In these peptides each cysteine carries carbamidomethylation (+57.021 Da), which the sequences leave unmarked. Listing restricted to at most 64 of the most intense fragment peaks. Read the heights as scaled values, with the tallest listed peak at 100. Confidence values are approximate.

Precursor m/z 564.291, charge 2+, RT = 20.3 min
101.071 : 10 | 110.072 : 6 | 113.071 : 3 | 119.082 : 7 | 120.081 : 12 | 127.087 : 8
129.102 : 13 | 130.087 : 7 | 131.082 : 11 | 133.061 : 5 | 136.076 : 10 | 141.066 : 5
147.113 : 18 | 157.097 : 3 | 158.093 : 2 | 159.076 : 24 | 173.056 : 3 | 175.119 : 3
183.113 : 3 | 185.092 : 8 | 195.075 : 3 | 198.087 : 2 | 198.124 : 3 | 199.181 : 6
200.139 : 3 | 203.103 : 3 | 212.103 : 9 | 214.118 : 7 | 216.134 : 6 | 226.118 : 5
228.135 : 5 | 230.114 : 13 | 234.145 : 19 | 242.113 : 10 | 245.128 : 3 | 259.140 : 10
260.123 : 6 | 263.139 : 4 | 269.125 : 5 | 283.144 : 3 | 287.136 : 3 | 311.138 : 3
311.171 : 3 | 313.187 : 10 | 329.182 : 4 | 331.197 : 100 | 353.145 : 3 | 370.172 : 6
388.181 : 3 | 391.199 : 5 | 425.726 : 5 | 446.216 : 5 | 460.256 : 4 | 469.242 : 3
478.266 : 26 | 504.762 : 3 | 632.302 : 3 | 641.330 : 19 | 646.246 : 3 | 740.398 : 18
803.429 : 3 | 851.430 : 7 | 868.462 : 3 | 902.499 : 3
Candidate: TGTQVYFPSK
Probability correct: 99%
Modifications: none
Formula: C52H78N12O16
Calculated monoisotopic mass: 1126.5659 Da
Backbone bonds with an ion: 8 of 9
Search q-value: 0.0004
Order not fixed by the main ion series: T1-G2
Assignments: {"immonium Q": 101.071, "immonium F": 120.081, "y(1)-H2O+": 129.102, "y(1)-NH3+": 130.087, "a(2)+": 131.082, "immonium Y": 136.076, "b(2)-H2O+": 141.066, "y(1)+": 147.113, "int PS-CO": 157.097, "b(2)+": 159.076, "int PS": 185.092, "int QV-CO": 200.139, "int TQ-H2O": 212.103, "y(2)-H2O+": 216.134, "int QV": 228.135, "int TQ": 230.114, "y(2)+": 234.145, "b(3)-H2O+": 242.113, "int FP": 245.128, "b(3)+": 260.123, "int VY": 263.139, "int GTQ-H2O": 269.125, "int YF-CO": 283.144, "int GTQ": 287.136, "int YF": 311.138, "int TQV-H2O": 311.171, "y(3)-H2O+": 313.187, "int TQV": 329.182, "y(3)+": 331.197, "b(4)-H2O+": 370.172, "b(4)+": 388.181, "int QVY": 391.199, "y(7)-H2O++": 425.726, "y(4)-H2O+": 460.256, "b(5)-H2O+": 469.242, "y(4)+": 478.266, "y(9)-H2O++": 504.762, "b(6)-H2O+": 632.302, "y(5)+": 641.330, "y(6)+": 740.398, "y(7)-NH3+": 851.430, "y(7)+": 868.462}

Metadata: The origin of the sample is Methylomonas sp. Experimental condition: strain: DH-1; material: cells; medium: nitrate mineral salts medium with 20% methane. Proteolysis was carried out with trypsin. Mass spectrometer Q Exactive Plus, fragmentation HCD.